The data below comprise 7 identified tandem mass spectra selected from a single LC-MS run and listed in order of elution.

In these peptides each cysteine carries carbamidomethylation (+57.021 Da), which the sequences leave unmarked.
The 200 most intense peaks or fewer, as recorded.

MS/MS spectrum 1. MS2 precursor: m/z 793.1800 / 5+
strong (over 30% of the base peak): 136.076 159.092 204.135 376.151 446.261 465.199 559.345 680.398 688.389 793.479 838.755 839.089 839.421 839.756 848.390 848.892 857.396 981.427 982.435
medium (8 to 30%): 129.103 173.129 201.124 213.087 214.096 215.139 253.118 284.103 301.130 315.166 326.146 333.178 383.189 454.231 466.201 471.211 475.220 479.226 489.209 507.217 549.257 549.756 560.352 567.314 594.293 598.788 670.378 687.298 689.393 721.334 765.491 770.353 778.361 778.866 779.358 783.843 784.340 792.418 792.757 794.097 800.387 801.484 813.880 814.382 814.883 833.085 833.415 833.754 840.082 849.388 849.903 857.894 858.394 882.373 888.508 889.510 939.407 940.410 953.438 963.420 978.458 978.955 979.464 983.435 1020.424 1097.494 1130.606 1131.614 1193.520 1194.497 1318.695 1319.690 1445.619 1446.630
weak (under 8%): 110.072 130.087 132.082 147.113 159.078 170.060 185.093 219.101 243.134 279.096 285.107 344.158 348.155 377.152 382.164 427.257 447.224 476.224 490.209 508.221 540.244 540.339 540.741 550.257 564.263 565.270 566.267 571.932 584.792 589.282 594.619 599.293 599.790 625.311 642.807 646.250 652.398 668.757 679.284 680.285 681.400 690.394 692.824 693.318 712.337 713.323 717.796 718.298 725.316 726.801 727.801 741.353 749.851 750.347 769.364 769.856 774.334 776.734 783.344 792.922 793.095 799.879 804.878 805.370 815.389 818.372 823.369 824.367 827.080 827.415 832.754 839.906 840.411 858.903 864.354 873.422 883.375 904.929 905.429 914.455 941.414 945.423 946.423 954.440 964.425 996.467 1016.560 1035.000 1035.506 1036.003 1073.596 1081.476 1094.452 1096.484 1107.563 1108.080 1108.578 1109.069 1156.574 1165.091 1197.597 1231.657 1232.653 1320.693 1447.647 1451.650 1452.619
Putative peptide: (+42.01)-TIIGGGDTATCCAKWNTEDKVSHVSTGGGASLELLEGK, fairly confident, 90%
Calculated mass: 3960.8833 Da
What each peak is: y1 147.11, y2 204.14, y3 333.18, y4 446.26, y5 559.35, y6 688.39, y8 888.51, y10 1016.56, y11 1073.60, y12 1130.61, y13 1231.66, y14 1318.70, y22++ 1107.56, y23+++ 776.73, y24+++ 838.76, b4 427.26, y1-H2O 129.10, y1-NH3 130.09, y3-H2O 315.17, y6-H2O 670.38, b18-NH3++ 981.43, imm(H) 110.07, imm(W) 159.09, y5 iso1 560.35, y6 iso1 689.39, y6 iso2 690.39, y24+++ iso1 839.09, y24+++ iso2 839.42, y24+++ iso3 839.76, y8 iso1 889.51, y12 iso1 1131.61, y13 iso1 1232.65, y14 iso1 1319.69, y14 iso2 1320.69

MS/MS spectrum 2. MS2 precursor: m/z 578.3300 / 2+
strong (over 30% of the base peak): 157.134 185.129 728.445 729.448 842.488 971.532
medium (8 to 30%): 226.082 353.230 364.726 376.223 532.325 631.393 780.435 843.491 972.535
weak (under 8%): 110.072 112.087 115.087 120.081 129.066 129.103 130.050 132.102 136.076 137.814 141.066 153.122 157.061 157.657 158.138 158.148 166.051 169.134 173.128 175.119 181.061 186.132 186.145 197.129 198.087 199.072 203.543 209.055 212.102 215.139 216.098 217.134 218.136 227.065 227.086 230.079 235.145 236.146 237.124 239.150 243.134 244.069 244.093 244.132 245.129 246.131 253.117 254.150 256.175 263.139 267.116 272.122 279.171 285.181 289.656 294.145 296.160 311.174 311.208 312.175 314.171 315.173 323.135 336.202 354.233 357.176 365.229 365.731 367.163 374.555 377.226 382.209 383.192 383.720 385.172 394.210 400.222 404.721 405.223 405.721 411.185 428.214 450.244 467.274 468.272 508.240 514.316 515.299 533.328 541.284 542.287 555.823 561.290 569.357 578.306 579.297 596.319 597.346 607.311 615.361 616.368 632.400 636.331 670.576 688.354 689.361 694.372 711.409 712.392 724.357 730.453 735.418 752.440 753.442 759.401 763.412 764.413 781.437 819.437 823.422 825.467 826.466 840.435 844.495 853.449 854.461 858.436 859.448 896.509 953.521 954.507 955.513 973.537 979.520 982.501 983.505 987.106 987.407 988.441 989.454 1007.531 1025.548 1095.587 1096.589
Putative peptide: ALENPVRPFL, confident, 99%
Calculated mass: 1154.6448 Da
What each peak is: y1 132.10, y2 279.17, y3 376.22, y4 532.33, y5 631.39, y6 728.45, y6++ 364.73, y7 842.49, y8 971.53, b2 185.13, b3 314.17, b4 428.21, b7 780.44, y4-H2O 514.32, y4-NH3 515.30, y7-NH3 825.47, y8-H2O 953.52, y8-NH3 954.51, b3-H2O 296.16, b4-NH3 411.19, b5-NH3 508.24, b6-NH3 607.31, b7-NH3 763.41, b7-NH3++ 382.21, b9-NH3 1007.53, a2 157.13, a4 400.22, a7 752.44, internal PV-CO 169.13, internal PV 197.13, internal NP 212.10, internal LE-CO 215.14, internal EN-CO 216.10, internal PF-CO 217.13, internal EN-H2O 226.08, internal LE 243.13, internal EN 244.09, internal PF 245.13, internal VR 256.18, internal NPV 311.17, internal PVR 353.23, internal LEN 357.18, internal NPVR 467.27, imm(R-NH3) 112.09, imm(F) 120.08, a2 iso1 158.14, b2 iso1 186.13, internal PF-CO iso1 218.14, internal EN-H2O iso1 227.09, internal PF iso1 246.13, b3 iso1 315.17, internal PVR iso1 354.23, y6++ iso1 365.23, y6++ iso2 365.73, y3 iso1 377.23, y4 iso1 533.33, y5 iso1 632.40, y6 iso1 729.45, y6 iso2 730.45, a7 iso1 753.44, b7-NH3 iso1 764.41, b7 iso1 781.44, y7-NH3 iso1 826.47, y7 iso1 843.49, y7 iso2 844.50, y8-NH3 iso1 955.51, y8 iso1 972.54, y8 iso2 973.54

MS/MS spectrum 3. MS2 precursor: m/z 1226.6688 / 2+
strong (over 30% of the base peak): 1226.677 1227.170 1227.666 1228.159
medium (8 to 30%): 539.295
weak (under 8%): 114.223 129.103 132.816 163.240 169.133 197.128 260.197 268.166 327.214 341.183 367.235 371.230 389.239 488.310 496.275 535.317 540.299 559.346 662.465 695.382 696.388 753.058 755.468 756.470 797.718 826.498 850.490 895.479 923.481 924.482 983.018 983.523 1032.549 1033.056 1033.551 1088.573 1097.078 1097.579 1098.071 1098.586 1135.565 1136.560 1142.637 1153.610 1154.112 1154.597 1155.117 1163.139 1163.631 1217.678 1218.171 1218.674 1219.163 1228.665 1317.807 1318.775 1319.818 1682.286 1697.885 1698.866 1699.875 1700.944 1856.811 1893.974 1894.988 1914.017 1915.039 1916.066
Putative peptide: LGRPDGVPMPDKYSLAPVAVELK, confident, 99%
Calculated mass: 2451.3196 Da
What each peak is: y2 260.20, y3 389.24, y4 488.31, y5 559.35, y7 755.47, y8 826.50, y18 1914.02, b3 327.21, b5 539.30, b7 695.38, b9 923.48, b11 1135.57, b16 1697.89, b18 1893.97, b19++ 983.02, b20++ 1032.55, b21++ 1097.08, b22++ 1153.61, y1-H2O 129.10, y3-H2O 371.23, b21-NH3++ 1088.57, a9 895.48, p-H2O++ 1217.68, p-NH3++ 1218.17, internal VP-CO 169.13, internal VP 197.13, internal APV 268.17, internal PDK 341.18, internal PVAV 367.24, internal PVAVE 496.28, b5 iso1 540.30, b7 iso1 696.39, y7 iso1 756.47, b9 iso1 924.48, b19++ iso1 983.52, b21++ iso1 1097.58, b11 iso1 1136.56, b22++ iso1 1154.11, p-NH3++ iso1 1218.67, b18 iso1 1894.99

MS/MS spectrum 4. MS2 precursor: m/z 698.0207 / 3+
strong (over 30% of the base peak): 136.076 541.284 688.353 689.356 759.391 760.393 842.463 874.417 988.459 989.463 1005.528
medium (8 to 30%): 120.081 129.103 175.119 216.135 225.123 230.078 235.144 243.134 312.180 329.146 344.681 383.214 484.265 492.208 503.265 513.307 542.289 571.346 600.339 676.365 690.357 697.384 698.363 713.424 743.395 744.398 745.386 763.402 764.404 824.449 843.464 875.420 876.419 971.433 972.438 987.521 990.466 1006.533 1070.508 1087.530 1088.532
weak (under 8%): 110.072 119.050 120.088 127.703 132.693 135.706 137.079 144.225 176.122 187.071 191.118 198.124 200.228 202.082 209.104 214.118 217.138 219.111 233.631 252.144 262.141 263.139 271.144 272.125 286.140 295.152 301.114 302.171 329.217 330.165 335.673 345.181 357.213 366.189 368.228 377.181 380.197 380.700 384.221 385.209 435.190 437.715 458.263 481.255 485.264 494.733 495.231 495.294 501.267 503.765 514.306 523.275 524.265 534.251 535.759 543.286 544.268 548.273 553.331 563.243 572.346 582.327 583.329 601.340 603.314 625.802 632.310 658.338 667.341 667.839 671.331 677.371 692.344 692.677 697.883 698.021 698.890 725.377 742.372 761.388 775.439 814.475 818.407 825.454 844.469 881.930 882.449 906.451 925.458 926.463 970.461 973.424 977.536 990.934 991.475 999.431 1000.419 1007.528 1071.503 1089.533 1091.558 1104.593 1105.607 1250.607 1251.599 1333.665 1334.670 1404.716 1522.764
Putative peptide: (+42.01)-SLSKLGDVYVNDAFGTAHR, confident, 99%
Calculated mass: 2091.0385 Da
What each peak is: y1 175.12, y2 312.18, y3 383.21, y4 484.27, y5 541.28, y5++ 271.14, y6 688.35, y6++ 344.68, y7 759.39, y7++ 380.20, y8 874.42, y8++ 437.72, y9 988.46, y9++ 494.73, y10 1087.53, y10++ 544.27, y11++ 625.80, y17++ 925.46, b2 243.13, b3 330.17, b4 458.26, b5 571.35, b7 743.40, b8 842.46, b9 1005.53, b9++ 503.27, b10 1104.59, b12 1333.67, b12++ 667.34, b13 1404.72, y2-NH3 295.15, y3-NH3 366.19, y4-H2O++ 233.63, y5-H2O 523.28, y5-H2O++ 262.14, y6-NH3 671.33, y6-H2O++ 335.67, y9-NH3 971.43, y10-NH3 1070.51, y10-NH3++ 535.76, b2-H2O 225.12, b5-H2O 553.33, b7-H2O 725.38, b8-H2O 824.45, b9-H2O 987.52, b12-H2O++ 658.34, b17-H2O++ 881.93, a3 302.17, a9 977.54, p-NH3+++ 692.34, p+++ 698.02, internal DA 187.07, internal AF-CO 191.12, internal SK-H2O 198.12, internal ND-CO 202.08, internal AH 209.10, internal VN 214.12, internal SK 216.14, internal AF 219.11, internal ND 230.08, internal VY-CO 235.14, internal VY 263.14, internal GDV 272.13, internal LGD 286.14, internal NDA 301.11, internal VND 329.15, internal LSK 329.22, internal YVN 377.18, internal LGDV 385.21, internal GDVY 435.19, internal YVND 492.21, imm(H) 110.07, imm(F) 120.08, imm(Y) 136.08, imm(Y) iso1 137.08, y1 iso1 176.12, internal SK iso1 217.14, y6++ iso1 345.18, y7++ iso1 380.70, y3 iso1 384.22, y4 iso1 485.26, b9++ iso1 503.77, y5 iso1 542.29, b5 iso1 572.35, b12++ iso1 667.84, y6 iso1 689.36, y6 iso2 690.36, p-NH3+++ iso1 692.68, b7 iso1 744.40, y7 iso1 760.39, b8-H2O iso1 825.45, b8 iso1 843.46, b8 iso2 844.47, y8 iso1 875.42, y8 iso2 876.42, y9-NH3 iso1 972.44, y9 iso1 989.46, y9 iso2 990.47, y9 iso3 991.48, b9 iso1 1006.53, b9 iso2 1007.53, y10-NH3 iso1 1071.50, y10 iso1 1088.53, y10 iso2 1089.53, b12 iso1 1334.67

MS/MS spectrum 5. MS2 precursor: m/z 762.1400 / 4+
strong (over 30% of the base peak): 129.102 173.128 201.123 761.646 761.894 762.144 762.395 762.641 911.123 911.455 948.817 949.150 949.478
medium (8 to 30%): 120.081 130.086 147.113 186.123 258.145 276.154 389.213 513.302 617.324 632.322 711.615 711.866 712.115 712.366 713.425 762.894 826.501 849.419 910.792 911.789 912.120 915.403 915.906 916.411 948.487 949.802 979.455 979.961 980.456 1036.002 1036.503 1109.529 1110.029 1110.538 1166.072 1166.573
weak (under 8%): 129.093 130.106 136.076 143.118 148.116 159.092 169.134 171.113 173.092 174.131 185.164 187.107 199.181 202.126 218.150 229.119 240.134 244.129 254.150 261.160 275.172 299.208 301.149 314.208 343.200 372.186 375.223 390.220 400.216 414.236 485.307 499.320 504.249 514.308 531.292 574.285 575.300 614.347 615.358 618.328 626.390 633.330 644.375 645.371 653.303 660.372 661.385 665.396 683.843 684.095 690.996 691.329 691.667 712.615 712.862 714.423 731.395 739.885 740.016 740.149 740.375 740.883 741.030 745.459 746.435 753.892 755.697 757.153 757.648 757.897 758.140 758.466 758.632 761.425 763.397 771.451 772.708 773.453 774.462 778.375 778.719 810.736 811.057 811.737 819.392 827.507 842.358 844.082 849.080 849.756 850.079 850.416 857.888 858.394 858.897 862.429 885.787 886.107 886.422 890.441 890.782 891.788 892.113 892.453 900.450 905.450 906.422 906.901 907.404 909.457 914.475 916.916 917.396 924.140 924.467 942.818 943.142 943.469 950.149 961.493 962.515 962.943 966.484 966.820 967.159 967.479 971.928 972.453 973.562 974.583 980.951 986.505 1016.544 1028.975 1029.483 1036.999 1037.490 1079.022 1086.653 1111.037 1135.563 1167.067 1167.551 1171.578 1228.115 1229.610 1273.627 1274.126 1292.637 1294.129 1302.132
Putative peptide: SLLGKDVLFLKDCVGAEVEKACANPAPGS, fairly confident, 90%
Calculated mass: 3044.5311 Da
What each peak is: y10 972.45, y22+++ 778.38, y26++++ 683.84, y28++++ 740.38, b2 201.12, b3 314.21, b5 499.32, b6 614.35, b7 713.43, b8 826.50, b9 973.56, b10 1086.65, b12++ 665.40, y18-H2O++ 907.40, y19-NH3++ 971.93, b17-H2O++ 914.48, a2 173.13, p-H2O++++ 757.65, p-NH3++++ 757.90, p++++ 762.14, internal LGK 299.21, internal GKD 301.15, internal GKDV 400.22, internal LGKD 414.24, imm(F) 120.08, a2 iso1 174.13, b2 iso1 202.13, y26++++ iso1 684.10, b7 iso1 714.42, p++++ iso1 762.40, p++++ iso2 762.64, p++++ iso3 762.89, b8 iso1 827.51

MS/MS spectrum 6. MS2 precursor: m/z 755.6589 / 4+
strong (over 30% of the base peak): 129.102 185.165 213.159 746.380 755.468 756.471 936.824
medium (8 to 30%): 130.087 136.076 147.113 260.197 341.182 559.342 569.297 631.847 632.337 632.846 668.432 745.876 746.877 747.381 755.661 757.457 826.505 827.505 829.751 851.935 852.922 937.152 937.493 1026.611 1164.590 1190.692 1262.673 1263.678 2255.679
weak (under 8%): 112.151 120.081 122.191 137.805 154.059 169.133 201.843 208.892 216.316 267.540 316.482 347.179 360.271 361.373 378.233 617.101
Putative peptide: VLMSHLGRPDGVPMPDKYSLAPVAVELK, fairly confident, 90%
Calculated mass: 3018.6035 Da
What each peak is: y1 147.11, y2 260.20, y5 559.34, y7++ 378.23, y8 826.51, y10 1026.61, b2 213.16, b12 1262.67, b12++ 631.85, b14++ 745.88, b16++ 851.94, y1-H2O 129.10, y1-NH3 130.09, a2 185.17, p++++ 755.66, internal PDK 341.18, imm(Y) 136.08, b12 iso1 1263.68

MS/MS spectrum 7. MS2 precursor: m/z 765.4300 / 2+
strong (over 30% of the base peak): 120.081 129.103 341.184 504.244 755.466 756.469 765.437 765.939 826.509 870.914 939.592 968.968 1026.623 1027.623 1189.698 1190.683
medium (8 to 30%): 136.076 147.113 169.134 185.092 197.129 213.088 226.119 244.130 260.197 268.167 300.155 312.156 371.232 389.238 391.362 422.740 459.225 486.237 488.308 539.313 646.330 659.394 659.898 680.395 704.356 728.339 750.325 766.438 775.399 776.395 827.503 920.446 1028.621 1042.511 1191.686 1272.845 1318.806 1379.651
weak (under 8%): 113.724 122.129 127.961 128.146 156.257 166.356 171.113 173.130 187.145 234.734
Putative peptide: PDKYSLAPVAVELK, confident, 99%
Calculated mass: 1528.8501 Da
What each peak is: y1 147.11, y2 260.20, y3 389.24, y4 488.31, y7 755.47, y8 826.51, y9 939.59, y10 1026.62, y11 1189.70, y12++ 659.39, b2 213.09, b3 341.18, b4 504.24, b6 704.36, b7 775.40, y1-H2O 129.10, y3-H2O 371.23, b4-H2O 486.24, a2 185.09, p++ 765.44, internal PV-CO 169.13, internal VA 171.11, internal PV 197.13, internal DK 244.13, internal APV 268.17, internal AVE 300.16, imm(Y) 136.08, y12++ iso1 659.90, y7 iso1 756.47, p++ iso1 765.94, p++ iso2 766.44, y10 iso1 1027.62, y10 iso2 1028.62

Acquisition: Source species: Homo sapiens. MS/MS fragmentation: HCD.